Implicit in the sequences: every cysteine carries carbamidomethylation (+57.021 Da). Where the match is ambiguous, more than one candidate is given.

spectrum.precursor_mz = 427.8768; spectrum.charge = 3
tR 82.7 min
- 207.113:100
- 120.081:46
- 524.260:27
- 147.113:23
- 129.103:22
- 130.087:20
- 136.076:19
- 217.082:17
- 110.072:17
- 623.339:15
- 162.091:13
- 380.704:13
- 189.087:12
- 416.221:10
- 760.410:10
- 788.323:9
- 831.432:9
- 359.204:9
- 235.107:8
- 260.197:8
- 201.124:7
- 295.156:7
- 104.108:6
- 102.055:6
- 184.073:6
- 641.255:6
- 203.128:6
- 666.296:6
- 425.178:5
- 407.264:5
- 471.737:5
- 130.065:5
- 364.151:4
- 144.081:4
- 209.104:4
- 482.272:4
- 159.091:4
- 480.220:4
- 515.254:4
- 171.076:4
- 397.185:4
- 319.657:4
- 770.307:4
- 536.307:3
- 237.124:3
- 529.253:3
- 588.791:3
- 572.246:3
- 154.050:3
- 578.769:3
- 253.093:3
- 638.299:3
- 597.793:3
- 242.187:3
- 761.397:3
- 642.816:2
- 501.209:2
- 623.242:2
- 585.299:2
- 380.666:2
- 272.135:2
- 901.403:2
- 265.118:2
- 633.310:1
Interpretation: SFSEAHSEFLK
Assignment confidence: secure, 99%
PTMs: none; Calculated monoisotopic mass: 1280.6037 Da; Bonds covered: 9 of 10; Protein match: Protein disulfide-isomerase A3 (PDIA3, P30101); Protein's organism: Homo sapiens; Residues whose order the peaks leave open: S3-E4
What each peak is: 102.055 = immonium E; 110.072 = immonium H; 120.081 = immonium F; 129.103 = y1-H2O; 130.087 = y1-NH3; 147.113 = y1; 189.087 = int SE-CO; 207.113 = a2; 209.104 = int AH; 217.082 = int SE; 235.107 = b2; 242.187 = y2-H2O; 260.197 = y2; 364.151 = int FSE; 380.704 = y6 2+; 407.264 = y3; 416.221 = y7 2+; 425.178 = int SEAH; 471.737 = y8-H2O 2+; 501.209 = int HSEF; 515.254 = y9-H2O 2+; 524.260 = y9 2+; 536.307 = y4; 588.791 = y10-H2O 2+; 597.793 = y10 2+; 623.339 = y5; 831.432 = y7

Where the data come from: Material from Homo sapiens was analysed. Sample details: material: colorectal tissue, microdissected cells (FFPE); clinical group: normal mucosa. The technique used to fragment the peptides was HCD.